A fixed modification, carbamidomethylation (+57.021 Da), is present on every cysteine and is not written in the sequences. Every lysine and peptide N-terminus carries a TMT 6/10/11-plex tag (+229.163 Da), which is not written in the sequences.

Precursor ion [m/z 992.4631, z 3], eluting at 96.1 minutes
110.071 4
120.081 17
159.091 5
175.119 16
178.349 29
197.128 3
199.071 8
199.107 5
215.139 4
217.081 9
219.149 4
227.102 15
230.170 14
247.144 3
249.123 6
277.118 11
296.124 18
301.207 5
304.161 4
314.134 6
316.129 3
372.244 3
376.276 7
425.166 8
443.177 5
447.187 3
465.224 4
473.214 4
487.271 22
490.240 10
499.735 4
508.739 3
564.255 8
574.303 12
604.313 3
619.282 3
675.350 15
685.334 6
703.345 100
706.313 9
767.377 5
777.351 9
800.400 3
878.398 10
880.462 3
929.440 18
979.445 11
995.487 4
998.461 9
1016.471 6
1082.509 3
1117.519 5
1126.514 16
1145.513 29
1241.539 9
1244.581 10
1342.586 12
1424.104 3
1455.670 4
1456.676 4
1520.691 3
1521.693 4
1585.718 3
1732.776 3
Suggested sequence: AADSEPESEVFEITDFTTASEWER
Probability: 90%
PTMs: only the fixed ones; Elemental formula: C127[13C]4H192N29[15N]O49; Monoisotopic mass: 2974.3559 Da; Precursor error: +3.9 ppm; Cleavages seen: 22 of 23; Order not fixed by the main ion series: F11-E12
Identified fragments: {"F immonium": 120.08, "W immonium": 159.09, "y1": 175.12, "int. IT-H2O": 197.13, "int. SE-H2O": 199.07, "int. EP-CO": 199.11, "int. IT": 215.14, "int. SE": 217.08, "int. VF-CO": 219.15, "int. EP": 227.10, "whole tag": 230.17, "int. VF": 247.14, "int. FT": 249.12, "int. FE": 277.12, "int. SEP-H2O": 296.12, "b1": 301.21, "y2": 304.16, "int. SEP": 314.13, "int. EW": 316.13, "b2": 372.24, "int. SEPE": 443.18, "y3-NH3": 473.21, "b3": 487.27, "y3": 490.24, "b4": 574.30, "y4": 619.28, "a5": 675.35, "b5-H2O": 685.33, "b5": 703.35, "y5": 706.31, "y6": 777.35, "b6": 800.40, "y7": 878.40, "b7": 929.44, "y8": 979.45, "b8-H2O": 998.46, "b8": 1016.47, "a9": 1117.52, "y9": 1126.51, "b9": 1145.51, "y10": 1241.54, "b10": 1244.58, "y11": 1342.59, "y12": 1455.67, "y12 isotope": 1456.68, "b12": 1520.69, "b12 isotope": 1521.69}

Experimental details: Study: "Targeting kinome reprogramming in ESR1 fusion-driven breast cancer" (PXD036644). Species listed for the study: Homo sapiens and Mus musculus. Sample details: material: patient-derived xenograft tumor; clinical group: ER-positive breast cancer; fraction: 05. The proteins underwent trypsin digestion. These are HCD spectra acquired on LTQ Orbitrap.